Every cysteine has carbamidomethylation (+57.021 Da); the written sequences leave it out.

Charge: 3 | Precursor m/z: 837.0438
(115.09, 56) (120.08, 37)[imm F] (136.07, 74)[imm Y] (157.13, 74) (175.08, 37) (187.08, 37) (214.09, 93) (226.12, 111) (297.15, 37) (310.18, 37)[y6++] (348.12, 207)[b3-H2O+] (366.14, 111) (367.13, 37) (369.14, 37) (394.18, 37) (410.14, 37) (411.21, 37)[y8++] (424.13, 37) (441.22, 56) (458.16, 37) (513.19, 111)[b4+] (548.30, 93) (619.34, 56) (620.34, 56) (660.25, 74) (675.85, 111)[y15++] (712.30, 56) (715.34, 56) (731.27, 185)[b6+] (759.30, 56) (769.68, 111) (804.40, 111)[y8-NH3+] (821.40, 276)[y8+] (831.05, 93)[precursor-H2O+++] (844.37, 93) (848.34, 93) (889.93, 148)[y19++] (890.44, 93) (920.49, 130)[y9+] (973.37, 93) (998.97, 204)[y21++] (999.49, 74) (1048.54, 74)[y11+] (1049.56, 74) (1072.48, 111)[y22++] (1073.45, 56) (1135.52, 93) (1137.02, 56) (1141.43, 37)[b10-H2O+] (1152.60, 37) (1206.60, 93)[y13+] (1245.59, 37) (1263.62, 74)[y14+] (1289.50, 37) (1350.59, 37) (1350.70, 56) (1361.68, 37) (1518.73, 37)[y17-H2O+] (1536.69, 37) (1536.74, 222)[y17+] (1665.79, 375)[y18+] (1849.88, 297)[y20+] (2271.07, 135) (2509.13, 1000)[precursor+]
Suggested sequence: DSYFM(ox)AIEGESGGTGAVSDATGSRK 99%
PTMs: oxidation on M5
Molecular formula: C103H161N29O42S
Precursor error: +0.8 ppm
Backbone bonds with an ion: 13 of 24
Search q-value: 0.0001
Measured neutral mass: 2508.110 Da
Order taken from the database: D1-Y3, G9-E10, G13-T14, G15-A16, S18-D19, A20-K25

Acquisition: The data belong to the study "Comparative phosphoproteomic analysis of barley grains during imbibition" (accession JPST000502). Protein cleavage by trypsin. Instrument = TripleTOF 5600.